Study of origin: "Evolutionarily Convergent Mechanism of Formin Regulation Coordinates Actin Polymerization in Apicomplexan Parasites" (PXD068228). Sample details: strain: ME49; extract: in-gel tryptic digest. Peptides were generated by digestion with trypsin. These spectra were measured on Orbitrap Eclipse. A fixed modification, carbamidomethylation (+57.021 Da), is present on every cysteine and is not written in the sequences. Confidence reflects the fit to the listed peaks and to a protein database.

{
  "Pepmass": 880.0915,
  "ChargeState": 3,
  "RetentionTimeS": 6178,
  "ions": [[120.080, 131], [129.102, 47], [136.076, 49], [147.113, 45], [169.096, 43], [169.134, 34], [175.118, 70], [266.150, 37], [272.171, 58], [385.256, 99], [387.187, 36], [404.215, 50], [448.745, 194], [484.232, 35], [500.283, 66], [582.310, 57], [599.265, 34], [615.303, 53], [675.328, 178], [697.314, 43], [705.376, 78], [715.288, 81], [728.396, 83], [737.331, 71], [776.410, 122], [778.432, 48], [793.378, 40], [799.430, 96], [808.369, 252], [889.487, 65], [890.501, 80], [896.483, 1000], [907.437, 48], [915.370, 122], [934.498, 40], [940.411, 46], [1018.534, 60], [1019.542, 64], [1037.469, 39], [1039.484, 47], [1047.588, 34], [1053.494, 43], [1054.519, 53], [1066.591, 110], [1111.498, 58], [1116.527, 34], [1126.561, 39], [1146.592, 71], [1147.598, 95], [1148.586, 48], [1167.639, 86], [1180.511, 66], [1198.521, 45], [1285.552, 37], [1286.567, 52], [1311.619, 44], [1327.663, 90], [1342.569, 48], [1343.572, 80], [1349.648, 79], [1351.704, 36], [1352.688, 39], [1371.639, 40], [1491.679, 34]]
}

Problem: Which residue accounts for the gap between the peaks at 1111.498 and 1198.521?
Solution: The observed gap, 87.023, agrees with the residue mass of serine (S), 87.032.

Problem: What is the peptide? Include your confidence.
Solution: GGSDPDSVAEPVSLCTGIPALDDLPR [99%]

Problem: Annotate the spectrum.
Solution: 896.483 -> y8, 448.745 -> y8 2+, 915.370 -> b10, 1066.591 -> y10, 385.256 -> y3, 799.430 -> y7, 1327.663 -> y12, 1167.639 -> y11, 728.396 -> y6, 715.288 -> b8, 175.118 -> y1, 1180.511 -> b13-H2O, 500.283 -> y4, 1111.498 -> b12, 272.171 -> y2, 615.303 -> y5, 1198.521 -> b13, 1311.619 -> b14, 169.096 -> internal PA, 387.187 -> internal SVAE, 599.265 -> internal PDSVAE